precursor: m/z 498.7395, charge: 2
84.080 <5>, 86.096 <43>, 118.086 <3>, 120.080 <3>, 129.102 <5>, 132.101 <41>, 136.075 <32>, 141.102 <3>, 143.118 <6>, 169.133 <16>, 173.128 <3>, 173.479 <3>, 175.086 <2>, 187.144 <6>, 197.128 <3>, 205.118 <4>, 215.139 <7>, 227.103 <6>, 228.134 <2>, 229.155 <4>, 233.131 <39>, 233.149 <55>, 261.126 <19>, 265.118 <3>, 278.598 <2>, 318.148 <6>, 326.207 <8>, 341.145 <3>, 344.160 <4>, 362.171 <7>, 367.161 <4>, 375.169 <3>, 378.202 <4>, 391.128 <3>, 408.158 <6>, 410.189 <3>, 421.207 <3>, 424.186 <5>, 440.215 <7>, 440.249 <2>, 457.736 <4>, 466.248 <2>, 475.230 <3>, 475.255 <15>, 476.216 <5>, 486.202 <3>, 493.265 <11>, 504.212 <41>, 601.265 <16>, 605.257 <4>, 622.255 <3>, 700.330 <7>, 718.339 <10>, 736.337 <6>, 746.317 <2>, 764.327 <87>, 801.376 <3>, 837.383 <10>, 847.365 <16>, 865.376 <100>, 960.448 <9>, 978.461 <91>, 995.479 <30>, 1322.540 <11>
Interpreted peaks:
132.101: y1
233.149: y2
493.265: y4
261.126: b2
318.148: b3
375.169: b4
504.212: b5
601.265: b6
764.327: b7
865.376: b8
215.139: y2-H2O
378.202: y3-H2O
475.255: y4-H2O
718.339: y7-H2O
197.128: b2-CH4SO
440.215: b5-CH4SO
486.202: b5-H2O
700.330: b7-CH4SO
746.317: b7-H2O
801.376: b8-CH4SO
847.365: b8-H2O
233.131: a2
476.216: a5
736.337: a7
837.383: a8
227.103: EP internal
228.134: IGG internal
265.118: YT internal
341.145: GGEP internal
344.160: PYT-H2O internal
362.171: PYT internal
86.096: Imm-L/I
136.075: Imm-Y
Sequences that fit:
* M[Oxidation]IGGEPYTL, probability 99%
Chemical formula: C44H69N9O15S
Monoisotopic mass: 995.4634 Da
Error: +1.1 ppm
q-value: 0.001
Source protein: Cell division control protein 42 homolog (CDC42, P60953)
Residues whose order the peaks leave open: M1-I2

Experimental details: The specimen is from Homo sapiens. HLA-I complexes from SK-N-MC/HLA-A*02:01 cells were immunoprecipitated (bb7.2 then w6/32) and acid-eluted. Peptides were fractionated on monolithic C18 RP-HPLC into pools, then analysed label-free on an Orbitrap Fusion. Experimental condition: run type: fraction series; strain: SK-N-MC expressing HLA-A*02:01; material: cells; health: Ewing sarcoma; treatment: untreated; extract: HLA class I peptides (bb7.2 immunoprecipitation); fraction: 2. No enzymatic digestion preceded the measurement of these peptides. Data were collected on Orbitrap Fusion.